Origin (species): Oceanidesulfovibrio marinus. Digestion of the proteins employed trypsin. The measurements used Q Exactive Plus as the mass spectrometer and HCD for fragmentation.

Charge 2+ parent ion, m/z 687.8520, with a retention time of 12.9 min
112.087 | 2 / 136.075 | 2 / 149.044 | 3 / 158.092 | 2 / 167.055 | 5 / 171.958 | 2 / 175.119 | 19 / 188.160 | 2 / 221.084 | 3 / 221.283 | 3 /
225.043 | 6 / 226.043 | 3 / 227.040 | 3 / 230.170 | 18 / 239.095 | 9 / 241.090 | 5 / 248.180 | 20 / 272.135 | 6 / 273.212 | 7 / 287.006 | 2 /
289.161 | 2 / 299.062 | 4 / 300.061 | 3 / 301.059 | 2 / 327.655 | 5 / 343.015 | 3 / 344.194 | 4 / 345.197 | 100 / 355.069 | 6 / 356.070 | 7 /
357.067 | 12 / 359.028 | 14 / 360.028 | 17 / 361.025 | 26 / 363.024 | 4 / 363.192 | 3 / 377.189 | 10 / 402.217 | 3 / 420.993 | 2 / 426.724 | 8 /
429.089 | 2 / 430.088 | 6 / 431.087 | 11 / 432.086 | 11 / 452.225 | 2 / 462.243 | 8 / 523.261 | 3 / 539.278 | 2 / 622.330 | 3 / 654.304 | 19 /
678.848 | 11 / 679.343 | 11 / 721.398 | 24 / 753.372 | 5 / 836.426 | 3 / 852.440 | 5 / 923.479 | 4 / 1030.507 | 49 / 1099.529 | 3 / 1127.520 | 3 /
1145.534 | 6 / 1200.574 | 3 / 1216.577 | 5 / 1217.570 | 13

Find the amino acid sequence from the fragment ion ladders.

Neutral mass 1373.689 Da (precursor m/z 687.8520, 2+).

y ladder as read from the C-terminus, with water plus a proton (19.018) as the base:
y1 175.119: +156.101 = R
y2 289.161: +114.042 = N
y3 452.225: +163.064 = Y
y4 523.261: +71.036 = A
y5 622.330: +99.069 = V
y6 721.398: +99.068 = V
y7 836.426: +115.028 = D
y9 1030.507: +194.081 = maybe G + H; order not shown
Remaining mass between the last y ion and MH+: 344.19 = tentatively D, after taking off the terminal +229.16

b series, N-terminal residue first, counted from a proton (1.007):
b1 345.197: +344.190 = tentatively D, after taking off the terminal +229.16
b2 402.217: +57.020 = G
b3 539.278: +137.061 = H
b4 654.304: +115.026 = D
b5 753.372: +99.068 = V
b6 852.440: +99.068 = V
b7 923.479: +71.039 = A
b9 1200.574: +277.095 = maybe N + Y; order not shown
Final b -> MH+ less water: 156.11 = R

That gives <gap 344.190>GHDVVAYNR; these steps do not settle the rest.

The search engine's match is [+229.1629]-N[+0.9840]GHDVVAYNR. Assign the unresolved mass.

344.190 = [+229.1629]-N[+0.9840] (calculated 344.190)
Whole peptide: calculated 1373.689 Da, measured 1373.689.

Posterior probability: 99%
Peak labels: 112.087 = imm. R-17 | 136.075 = imm. Y | 158.092 = y1-17 | 175.119 = y1 | 230.170 = cleaved tag | 272.135 = y2-17 | 289.161 = y2 | 345.197 = b1 | 377.189 = b5^2 | 402.217 = b2 | 426.724 = b6^2 | 452.225 = y3 | 462.243 = b7^2 | 523.261 = y4 | 539.278 = b3 | 622.330 = y5 | 654.304 = b4 | 678.848 = p-18^2 | 679.343 = p-17^2 | 721.398 = y6 | 753.372 = b5 | 836.426 = y7 | 852.440 = b6 | 923.479 = b7 | 1030.507 = y9 | 1200.574 = b9